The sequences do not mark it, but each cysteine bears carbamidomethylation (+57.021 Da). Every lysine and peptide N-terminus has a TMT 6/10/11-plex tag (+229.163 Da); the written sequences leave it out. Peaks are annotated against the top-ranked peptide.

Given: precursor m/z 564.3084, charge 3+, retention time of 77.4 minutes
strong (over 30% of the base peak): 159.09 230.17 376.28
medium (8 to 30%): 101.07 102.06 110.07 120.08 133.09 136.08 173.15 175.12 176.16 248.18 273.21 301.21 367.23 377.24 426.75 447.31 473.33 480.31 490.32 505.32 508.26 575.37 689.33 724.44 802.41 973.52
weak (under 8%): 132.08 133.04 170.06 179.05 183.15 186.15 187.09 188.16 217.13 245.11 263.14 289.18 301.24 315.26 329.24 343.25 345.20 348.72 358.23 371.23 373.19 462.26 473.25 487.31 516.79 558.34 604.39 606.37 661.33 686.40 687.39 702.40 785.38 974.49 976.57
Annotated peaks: 230.17 = tag ion, 376.28 = y1, 159.09 = Imm-W, 689.33 = b4, 447.31 = y2, 101.07 = Imm-Q, 802.41 = b5, 102.06 = Imm-E, 575.37 = y3, 686.40 = y4-NH3, 785.38 = b5-NH3, 558.34 = y3-NH3, 473.25 = b2, 358.23 = b1
Proposed peptide: QDSEIWQQAK
Confidence: 99%
Modifications: only the fixed ones
Calculated mass: 1689.9092 Da
Share of listed intensity explained: 41%
Bond coverage: 7 of 9
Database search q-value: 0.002
Specificity: one end was not made by the enzyme
Residues whose order the peaks leave open: S3-E4, W6-Q7

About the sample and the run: Organism: Equus caballus. Saliva collected by Salivette; acetone precipitation, DTT reduction, iodoacetamide alkylation, trypsin digestion, TMT 6-plex labelling with pooled internal standard; nano-LC (UltiMate 3000 RSLCnano) with Q Exactive Plus MS/MS. The sample: material: saliva; mixed conditions: acute abdominal disease and healthy horses with pooled internal standard. Proteolysis was carried out with trypsin. What were the spectra measured on? Q Exactive Plus.